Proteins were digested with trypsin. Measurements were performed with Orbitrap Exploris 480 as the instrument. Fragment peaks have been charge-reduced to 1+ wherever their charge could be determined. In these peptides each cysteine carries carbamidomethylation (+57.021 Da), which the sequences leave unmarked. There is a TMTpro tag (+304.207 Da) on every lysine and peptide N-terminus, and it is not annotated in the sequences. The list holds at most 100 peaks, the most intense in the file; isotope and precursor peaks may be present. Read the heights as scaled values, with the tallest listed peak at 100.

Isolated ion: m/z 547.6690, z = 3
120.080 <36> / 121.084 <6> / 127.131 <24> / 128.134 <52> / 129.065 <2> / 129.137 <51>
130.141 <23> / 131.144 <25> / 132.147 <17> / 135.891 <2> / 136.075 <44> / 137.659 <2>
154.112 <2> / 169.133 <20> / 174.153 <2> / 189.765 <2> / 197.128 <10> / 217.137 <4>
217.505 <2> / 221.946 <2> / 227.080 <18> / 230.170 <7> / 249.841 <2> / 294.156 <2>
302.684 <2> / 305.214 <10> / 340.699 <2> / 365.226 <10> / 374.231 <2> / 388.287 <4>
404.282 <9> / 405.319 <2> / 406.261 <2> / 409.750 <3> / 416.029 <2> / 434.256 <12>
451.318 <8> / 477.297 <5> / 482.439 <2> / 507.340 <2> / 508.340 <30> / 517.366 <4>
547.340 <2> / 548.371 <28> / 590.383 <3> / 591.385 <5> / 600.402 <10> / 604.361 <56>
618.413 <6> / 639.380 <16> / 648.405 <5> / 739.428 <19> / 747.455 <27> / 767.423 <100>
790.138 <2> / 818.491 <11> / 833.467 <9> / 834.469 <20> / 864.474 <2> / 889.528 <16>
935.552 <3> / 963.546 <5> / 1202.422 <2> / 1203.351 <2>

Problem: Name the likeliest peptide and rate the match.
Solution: VLTEAAIMGK
Conf.: 99%

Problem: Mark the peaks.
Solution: reporter = 127.131, reporter = 128.134, reporter = 129.137, reporter = 130.141, reporter = 131.144, reporter = 132.147, intact tag = 305.214, b(1) = 404.282, y(1) = 451.318, y(2) = 508.340, b(2) = 517.366, b(3)-18 = 600.402, b(3) = 618.413, y(3) = 639.380, b(4) = 747.455, b(5) = 818.491, b(6) = 889.528

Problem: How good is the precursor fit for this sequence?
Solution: Computed m/z 547.6682, giving +1.4 ppm error.